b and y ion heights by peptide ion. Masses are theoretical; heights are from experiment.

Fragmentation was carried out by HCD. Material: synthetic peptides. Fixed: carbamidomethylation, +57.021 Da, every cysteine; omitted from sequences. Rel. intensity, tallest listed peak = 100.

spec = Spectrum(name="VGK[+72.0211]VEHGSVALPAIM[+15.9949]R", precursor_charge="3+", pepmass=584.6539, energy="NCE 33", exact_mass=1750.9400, ms2={157.097: (9, "b(2)+"), 175.119: (41, "y(1)+"), 302.168: (56, "y(5)++"), 322.154: (5, "y(2)+"), 357.213: (13, "b(3)+"), 433.722: (9, "b(8)++"), 435.238: (10, "y(3)+"), 483.256: (8, "b(9)++"), 506.276: (19, "y(4)+"), 585.324: (5, "b(5)+"), 603.328: (100, "y(5)+"), 716.412: (7, "y(6)+"), 722.383: (10, "b(6)+"), 779.405: (7, "b(7)+"), 787.449: (12, "y(7)+"), 826.943: (12, "y(15)++"), 866.437: (27, "b(8)+"), 965.505: (22, "b(9)+"), 1036.542: (67, "b(10)+"), 1149.626: (12, "b(11)+")})

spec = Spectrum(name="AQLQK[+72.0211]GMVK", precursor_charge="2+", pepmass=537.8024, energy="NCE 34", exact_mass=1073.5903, ms2={147.113: (7, "y(1)+"), 200.103: (100, "b(2)+"), 246.181: (3, "y(2)+"), 313.187: (9, "b(3)+"), 377.222: (1, "y(3)+"), 434.243: (7, "y(4)+"), 438.255: (1, "y(7)++"), 634.359: (9, "y(5)+"), 762.418: (7, "y(6)+"), 875.502: (21, "y(7)+"), 928.492: (1, "b(8)+")})

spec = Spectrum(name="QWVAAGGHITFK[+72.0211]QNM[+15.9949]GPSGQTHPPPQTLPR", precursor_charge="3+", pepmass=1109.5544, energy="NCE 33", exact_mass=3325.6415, ms2={175.119: (4, "y(1)+"), 272.172: (10, "y(2)+"), 315.145: (9, "b(2)+"), 385.256: (3, "y(3)+"), 404.737: (6, "y(7)++"), 414.214: (8, "b(3)+"), 453.264: (12, "y(8)++"), 486.303: (4, "y(4)+"), 664.857: (3, "y(12)++"), 711.415: (9, "y(6)+"), 808.468: (17, "y(7)+"), 905.520: (100, "y(8)+"), 1042.579: (10, "y(9)+"), 1092.518: (4, "b(20)++"), 1204.095: (9, "y(21)++"), 1569.813: (4, "y(15)+")})

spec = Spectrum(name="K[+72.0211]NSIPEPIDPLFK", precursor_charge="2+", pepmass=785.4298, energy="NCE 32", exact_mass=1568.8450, ms2={147.113: (67, "y(1)+"), 294.181: (18, "y(2)+"), 315.166: (78, "b(2)+"), 402.198: (91, "b(3)+"), 407.265: (2, "y(3)+"), 476.261: (3, "b(8)++"), 504.318: (88, "y(4)+"), 515.282: (16, "b(4)+"), 582.301: (2, "b(10)++"), 619.345: (15, "y(5)+"), 685.372: (5, "y(12)++"), 732.429: (3, "y(6)+"), 741.378: (4, "b(6)+"), 829.482: (25, "y(7)+"), 951.515: (10, "b(8)+"), 958.524: (25, "y(8)+"), 1055.577: (100, "y(9)+"), 1168.661: (3, "y(10)+"), 1255.693: (6, "y(11)+")})